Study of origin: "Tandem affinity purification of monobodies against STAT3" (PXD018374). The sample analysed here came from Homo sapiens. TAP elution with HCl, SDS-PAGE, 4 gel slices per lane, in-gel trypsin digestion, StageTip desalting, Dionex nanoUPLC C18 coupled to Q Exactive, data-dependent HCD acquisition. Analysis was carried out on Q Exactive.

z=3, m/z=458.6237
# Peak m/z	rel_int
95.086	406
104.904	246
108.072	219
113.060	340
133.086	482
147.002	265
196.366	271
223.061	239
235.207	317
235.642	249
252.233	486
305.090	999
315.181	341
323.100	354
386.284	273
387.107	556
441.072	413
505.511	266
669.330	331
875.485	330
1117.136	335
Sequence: unassigned